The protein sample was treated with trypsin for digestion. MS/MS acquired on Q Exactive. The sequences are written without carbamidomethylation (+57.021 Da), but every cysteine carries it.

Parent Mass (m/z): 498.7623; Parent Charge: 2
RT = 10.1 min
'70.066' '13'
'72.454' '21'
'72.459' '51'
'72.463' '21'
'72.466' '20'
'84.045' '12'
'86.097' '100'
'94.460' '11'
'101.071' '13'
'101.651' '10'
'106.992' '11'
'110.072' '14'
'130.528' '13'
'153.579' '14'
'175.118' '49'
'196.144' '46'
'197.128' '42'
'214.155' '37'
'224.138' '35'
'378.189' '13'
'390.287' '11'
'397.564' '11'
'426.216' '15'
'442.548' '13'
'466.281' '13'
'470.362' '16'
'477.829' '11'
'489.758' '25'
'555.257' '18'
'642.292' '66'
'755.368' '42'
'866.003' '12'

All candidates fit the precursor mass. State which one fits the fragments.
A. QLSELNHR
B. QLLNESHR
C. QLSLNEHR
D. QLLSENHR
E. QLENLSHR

D
Tally of matched b and y ions: 4 for A, 4 for B, 4 for C, 6 for D and 3 for E.

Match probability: 99%
Annotation: [(175.118, "y1"), (426.216, "y3"), (555.257, "y4"), (642.292, "y5"), (755.368, "y6"), (378.189, "y6^2"), (224.138, "b2-H2O"), (101.071, "a1"), (214.155, "a2"), (489.758, "parent-H2O^2"), (84.045, "imm(E-H2O)"), (86.097, "imm(L/I)"), (110.072, "imm(H)")]